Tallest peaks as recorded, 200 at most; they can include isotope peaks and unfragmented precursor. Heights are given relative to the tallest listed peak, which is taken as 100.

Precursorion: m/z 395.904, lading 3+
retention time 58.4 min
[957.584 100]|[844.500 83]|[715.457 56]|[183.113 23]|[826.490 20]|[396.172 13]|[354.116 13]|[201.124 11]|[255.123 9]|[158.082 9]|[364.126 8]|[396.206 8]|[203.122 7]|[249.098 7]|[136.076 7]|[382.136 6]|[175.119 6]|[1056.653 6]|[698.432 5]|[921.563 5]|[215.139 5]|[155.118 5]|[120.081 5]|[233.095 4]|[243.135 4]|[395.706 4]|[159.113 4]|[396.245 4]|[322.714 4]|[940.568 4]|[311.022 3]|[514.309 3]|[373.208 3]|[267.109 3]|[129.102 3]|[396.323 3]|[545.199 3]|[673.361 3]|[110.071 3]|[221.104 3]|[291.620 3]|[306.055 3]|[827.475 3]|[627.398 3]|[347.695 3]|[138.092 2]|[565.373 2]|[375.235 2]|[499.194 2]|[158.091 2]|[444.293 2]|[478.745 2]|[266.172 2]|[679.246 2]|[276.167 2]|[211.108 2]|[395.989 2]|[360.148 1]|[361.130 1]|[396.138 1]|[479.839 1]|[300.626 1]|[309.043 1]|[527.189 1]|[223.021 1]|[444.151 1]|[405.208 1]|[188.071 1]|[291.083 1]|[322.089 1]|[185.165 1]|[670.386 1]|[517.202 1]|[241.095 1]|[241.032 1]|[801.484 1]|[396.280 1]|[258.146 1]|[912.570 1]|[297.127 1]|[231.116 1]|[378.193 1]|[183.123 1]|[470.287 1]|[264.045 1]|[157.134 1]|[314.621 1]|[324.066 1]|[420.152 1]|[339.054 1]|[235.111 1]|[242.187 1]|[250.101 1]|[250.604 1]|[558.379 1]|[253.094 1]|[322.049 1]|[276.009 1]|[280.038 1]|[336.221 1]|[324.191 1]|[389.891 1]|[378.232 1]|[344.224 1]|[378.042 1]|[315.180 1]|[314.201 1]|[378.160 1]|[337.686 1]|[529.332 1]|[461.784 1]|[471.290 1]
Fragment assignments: 175.119 y1 +R, 276.167 y2 +T, 375.235 y3 +V, 266.172 y4++ +R, 322.714 y5++ +I, 715.457 y6 +A, 844.500 y7 +E, 957.584 y8 +L, 1056.653 y9 +V, 158.091 y1-NH3, 514.309 y4-NH3, 627.398 y5-NH3, 314.201 y5-NH3++, 698.432 y6-NH3, 826.490 y7-H2O, 827.475 y7-NH3, 470.287 y8-H2O++, 211.108 b2-H2O, 324.191 b3-H2O, 201.124 a2, 215.139 internal-LE-CO, 243.135 internal-LE
Putative IDs: {"EVLEAIRVTR": "99%"}
Modifications: none
Calculated mass: 1184.6877 Da
Bond coverage: 9 of 9
From protein: Mitotic interactor and substrate of PLK1 (MISP, Q8IVT2)
Species: Homo sapiens
Order not fixed by the main ion series: none

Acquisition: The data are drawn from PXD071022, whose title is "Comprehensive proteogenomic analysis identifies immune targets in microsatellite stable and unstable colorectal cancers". The sample derives from Homo sapiens. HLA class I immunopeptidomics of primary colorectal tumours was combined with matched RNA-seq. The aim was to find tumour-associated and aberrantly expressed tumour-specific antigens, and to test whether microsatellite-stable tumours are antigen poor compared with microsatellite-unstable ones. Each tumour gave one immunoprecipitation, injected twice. Sample conditions: material: primary tumor tissue (colon); clinical group: colorectal adenocarcinoma; extract: HLA class I peptides (W6/32 immunoprecipitation). These are peptides measured without any protease digest. These spectra were measured on Orbitrap Ascend.